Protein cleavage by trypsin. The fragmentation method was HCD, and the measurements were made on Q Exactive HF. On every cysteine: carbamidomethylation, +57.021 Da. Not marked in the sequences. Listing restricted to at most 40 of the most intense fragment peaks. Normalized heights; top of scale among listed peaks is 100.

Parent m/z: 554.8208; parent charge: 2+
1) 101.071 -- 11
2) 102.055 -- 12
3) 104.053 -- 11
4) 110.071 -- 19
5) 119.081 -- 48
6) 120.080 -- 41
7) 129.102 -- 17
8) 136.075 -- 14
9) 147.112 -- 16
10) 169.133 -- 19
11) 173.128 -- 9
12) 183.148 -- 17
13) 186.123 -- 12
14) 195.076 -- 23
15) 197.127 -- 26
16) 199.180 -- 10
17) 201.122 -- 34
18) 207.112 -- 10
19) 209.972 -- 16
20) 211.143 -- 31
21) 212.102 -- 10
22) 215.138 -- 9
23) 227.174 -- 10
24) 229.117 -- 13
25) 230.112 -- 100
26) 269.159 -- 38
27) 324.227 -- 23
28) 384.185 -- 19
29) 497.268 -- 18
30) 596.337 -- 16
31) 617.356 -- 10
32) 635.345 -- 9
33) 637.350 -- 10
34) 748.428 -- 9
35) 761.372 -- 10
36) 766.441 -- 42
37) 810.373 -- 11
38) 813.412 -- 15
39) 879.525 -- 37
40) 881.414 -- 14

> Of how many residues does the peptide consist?
It contains 10 residues.

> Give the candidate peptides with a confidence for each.
TQIGLVLDHL (0.99)

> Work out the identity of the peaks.
y2 at 269.159 | y3 at 384.185 | y4 at 497.268 | y5 at 596.337 | y7 at 766.441 | y8 at 879.525 | b2 at 230.112 | y7-H2O at 748.428 | b2-H2O at 212.102 | immonium Q at 101.071 | immonium H at 110.071

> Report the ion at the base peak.
Peak m/z 230.112 -> b2: the first 2 residues (TQ), charge 1+.

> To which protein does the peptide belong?
Prefoldin subunit 2-like (LOC116291825, A0A6P8HEP8, Actinia tenebrosa), residues 90 to 99.

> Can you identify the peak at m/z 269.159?
The peak at m/z 269.159 is the ion y2, which here means the last 2 residues (HL), charge 1+.

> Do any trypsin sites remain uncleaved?
No, none.